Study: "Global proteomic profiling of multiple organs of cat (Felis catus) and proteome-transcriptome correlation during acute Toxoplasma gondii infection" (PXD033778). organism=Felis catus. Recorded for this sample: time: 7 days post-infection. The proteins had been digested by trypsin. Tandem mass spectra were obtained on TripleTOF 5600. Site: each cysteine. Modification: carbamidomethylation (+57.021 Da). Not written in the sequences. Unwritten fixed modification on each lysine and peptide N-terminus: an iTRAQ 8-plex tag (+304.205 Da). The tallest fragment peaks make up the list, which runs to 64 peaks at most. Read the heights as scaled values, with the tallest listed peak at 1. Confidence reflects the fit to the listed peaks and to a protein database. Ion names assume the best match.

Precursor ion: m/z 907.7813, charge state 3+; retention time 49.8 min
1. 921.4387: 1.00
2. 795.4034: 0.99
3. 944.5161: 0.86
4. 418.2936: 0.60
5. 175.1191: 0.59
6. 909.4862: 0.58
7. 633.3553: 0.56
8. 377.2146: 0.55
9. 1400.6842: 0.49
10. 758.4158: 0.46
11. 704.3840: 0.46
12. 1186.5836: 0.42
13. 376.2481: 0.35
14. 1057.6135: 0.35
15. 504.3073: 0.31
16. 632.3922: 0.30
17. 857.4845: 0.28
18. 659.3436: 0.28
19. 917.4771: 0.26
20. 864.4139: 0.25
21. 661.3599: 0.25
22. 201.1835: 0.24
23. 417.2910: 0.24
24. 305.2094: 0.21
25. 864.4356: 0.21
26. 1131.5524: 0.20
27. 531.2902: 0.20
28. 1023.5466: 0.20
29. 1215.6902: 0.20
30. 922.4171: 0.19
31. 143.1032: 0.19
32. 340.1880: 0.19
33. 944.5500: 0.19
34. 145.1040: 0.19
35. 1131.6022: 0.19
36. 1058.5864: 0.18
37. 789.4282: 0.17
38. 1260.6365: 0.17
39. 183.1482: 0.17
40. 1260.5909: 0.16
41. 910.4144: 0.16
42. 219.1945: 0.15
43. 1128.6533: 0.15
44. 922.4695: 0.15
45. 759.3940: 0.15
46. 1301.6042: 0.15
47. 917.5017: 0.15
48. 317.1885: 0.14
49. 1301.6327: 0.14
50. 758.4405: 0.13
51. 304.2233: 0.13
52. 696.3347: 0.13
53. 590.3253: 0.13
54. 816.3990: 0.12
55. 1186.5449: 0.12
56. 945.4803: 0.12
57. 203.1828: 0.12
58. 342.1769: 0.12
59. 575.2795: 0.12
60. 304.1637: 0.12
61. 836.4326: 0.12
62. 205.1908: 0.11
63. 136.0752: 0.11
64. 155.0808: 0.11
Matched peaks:
b6: 921.4387
y8: 944.5161
y1: 175.1191
b3: 633.3553
y6: 758.4158
b4: 704.3840
b1: 376.2481
y9: 1057.6135
b2: 504.3073
y7: 857.4845
y5: 659.3436
b5: 864.4139
y4: 531.2902
y11: 1215.6902
internal PLE: 340.1880
b9: 1260.6365
y10: 1128.6533
internal VQN: 342.1769
y2: 304.1637
Candidate sequences:
  AQEACGPLEMDSALSVVQNLER (confidence 99%)
Modified residues: only the fixed ones
Theoretical neutral mass: 2720.3416 Da
Error: -7.2 ppm
Explained intensity: 41%
Bond coverage: 17 of 21
Protein match: Talin 1 (TLN1, A0ABI7X3Y4)
Protein positions: 1058-1079
Neutral mass: 2720.322 Da